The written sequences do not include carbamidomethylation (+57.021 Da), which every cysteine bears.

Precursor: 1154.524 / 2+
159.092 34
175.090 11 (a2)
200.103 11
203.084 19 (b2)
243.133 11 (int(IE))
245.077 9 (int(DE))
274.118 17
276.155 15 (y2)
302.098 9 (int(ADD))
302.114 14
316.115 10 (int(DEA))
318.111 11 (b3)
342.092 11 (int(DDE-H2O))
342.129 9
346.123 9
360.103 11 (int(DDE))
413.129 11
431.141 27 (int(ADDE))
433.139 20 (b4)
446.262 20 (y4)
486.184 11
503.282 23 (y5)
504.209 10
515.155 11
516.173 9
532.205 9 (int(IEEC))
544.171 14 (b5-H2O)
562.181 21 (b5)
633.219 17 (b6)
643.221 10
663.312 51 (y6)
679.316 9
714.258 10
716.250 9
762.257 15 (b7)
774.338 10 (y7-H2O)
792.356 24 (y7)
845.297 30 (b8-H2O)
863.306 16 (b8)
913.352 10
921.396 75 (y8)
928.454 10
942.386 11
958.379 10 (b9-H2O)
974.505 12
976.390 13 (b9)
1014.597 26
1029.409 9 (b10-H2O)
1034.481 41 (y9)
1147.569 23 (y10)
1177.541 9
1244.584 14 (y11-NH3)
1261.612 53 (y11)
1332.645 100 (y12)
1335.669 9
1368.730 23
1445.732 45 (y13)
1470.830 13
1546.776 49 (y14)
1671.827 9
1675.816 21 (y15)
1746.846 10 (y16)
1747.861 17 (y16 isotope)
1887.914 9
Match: MADDEAETIANLIEECGGLEK - confident
Molecular formula: C94H154N24O39S2
Share of listed intensity explained: 73%
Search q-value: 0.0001
From protein: Importin subunit alpha (KPNA4, A0A671V1C9)
Position in protein: 492-512
Measured neutral mass: 2307.033 Da
Residues whose order the peaks leave open: M1-A2, G18-L19, E20-K21

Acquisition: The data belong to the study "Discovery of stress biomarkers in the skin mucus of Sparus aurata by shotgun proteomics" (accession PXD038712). Source species: Sparus aurata. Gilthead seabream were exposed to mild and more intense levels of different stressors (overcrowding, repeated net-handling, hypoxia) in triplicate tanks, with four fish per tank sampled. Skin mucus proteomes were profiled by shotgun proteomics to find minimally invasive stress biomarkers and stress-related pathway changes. Sample details: material: skin mucus; treatment: hypoxia. The protease here was trypsin. Note that the instrument was Q Exactive.